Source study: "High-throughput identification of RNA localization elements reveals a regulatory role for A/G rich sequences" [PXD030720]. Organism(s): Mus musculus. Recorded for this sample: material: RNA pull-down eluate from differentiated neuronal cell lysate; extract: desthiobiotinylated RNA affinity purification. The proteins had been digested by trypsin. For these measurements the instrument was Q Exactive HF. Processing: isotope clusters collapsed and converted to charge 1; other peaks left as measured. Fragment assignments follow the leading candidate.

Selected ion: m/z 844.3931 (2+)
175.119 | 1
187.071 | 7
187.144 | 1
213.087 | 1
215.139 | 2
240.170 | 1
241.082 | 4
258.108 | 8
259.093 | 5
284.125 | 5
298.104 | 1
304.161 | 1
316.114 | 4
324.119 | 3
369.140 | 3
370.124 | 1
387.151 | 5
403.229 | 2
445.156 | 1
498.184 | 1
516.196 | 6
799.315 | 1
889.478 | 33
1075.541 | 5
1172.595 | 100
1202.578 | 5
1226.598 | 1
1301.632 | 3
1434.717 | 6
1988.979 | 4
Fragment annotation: 175.12 -> y1 | 304.16 -> y2 | 403.23 -> y3 | 889.48 -> y7 | 1075.54 -> y9 | 1172.60 -> y10 | 1301.63 -> y11 | 258.11 -> b3 | 387.15 -> b4 | 516.20 -> b5 | 799.32 -> b8 | 369.14 -> b4-H2O | 498.18 -> b5-H2O | 187.07 -> internal GE | 241.08 -> internal EE-H2O | 259.09 -> internal EE | 284.13 -> internal EPG | 298.10 -> internal GEE-H2O | 316.11 -> internal GEE | 445.16 -> internal GEEE
Leading candidate: AGEEEPGEPFEIVER
Estimated confidence: 99%
Alternative assignments: nothing close
Formula: C73H110N18O28 | Share of listed intensity explained: 89% | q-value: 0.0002 | Protein: Ankyrin-2 (Ank2, Q8C8R3) | Position in protein: 1507-1521 | Order not shown by the fragments: A1-E3, G7-E8, P9-I12